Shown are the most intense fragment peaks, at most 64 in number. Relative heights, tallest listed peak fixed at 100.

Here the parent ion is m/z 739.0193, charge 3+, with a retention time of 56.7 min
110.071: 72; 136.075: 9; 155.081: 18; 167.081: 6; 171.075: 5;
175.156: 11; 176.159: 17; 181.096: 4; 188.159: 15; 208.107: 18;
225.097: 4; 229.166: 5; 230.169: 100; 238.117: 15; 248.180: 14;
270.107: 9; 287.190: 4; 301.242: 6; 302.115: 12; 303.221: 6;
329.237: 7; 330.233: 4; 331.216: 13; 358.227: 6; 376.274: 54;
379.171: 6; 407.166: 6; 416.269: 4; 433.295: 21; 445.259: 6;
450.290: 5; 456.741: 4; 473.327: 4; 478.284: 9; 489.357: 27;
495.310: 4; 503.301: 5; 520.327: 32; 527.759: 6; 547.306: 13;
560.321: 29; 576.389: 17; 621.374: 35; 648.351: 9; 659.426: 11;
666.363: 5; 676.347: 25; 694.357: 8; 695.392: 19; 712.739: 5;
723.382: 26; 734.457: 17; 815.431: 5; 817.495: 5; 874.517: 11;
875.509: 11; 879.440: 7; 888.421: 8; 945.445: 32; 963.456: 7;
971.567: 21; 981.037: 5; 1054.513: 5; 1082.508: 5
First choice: none found
Precursor neutral mass: 2214.036 Da

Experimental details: organism=Homo sapiens. Sample details: strain: KKU-100; material: biliary tract cancer cells; extract: IMAC phosphopeptide enrichment. Peptides were generated by digestion with trypsin. Analysis was carried out on Q Exactive.